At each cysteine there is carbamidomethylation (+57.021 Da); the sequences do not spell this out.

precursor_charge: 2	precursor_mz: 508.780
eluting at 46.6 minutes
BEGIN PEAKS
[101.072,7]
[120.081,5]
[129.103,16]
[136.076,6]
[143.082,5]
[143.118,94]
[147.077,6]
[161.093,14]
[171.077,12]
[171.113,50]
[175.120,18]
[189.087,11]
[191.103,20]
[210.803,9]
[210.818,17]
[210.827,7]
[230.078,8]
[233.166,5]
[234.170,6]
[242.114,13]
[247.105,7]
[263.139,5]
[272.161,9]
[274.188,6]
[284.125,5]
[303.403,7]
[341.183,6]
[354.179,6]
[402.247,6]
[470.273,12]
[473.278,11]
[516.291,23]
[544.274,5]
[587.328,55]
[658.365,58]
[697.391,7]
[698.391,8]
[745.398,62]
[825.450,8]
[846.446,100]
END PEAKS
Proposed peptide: AVTSAANQVR - 99%
Modified residues: none; Calculated mass: 1015.5411 Da; Explained intensity: 73%; Backbone bonds with an ion: 8 of 9; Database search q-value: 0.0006; Order taken from the database: A1-V2
Peak identities:
101.072 Q immonium
143.082 internal-AA
143.118 a2
161.093 internal-TS-CO
171.077 internal-TS-H2O
171.113 b2
175.120 y1
189.087 internal-TS
272.161 b3
274.188 y2
341.183 b4-H2O
402.247 y3
516.291 y4
587.328 y5
658.365 y6
745.398 y7
846.446 y8

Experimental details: The biological material was derived from Drosophila melanogaster. Proteolysis was carried out with trypsin. The fragmentation method was HCD.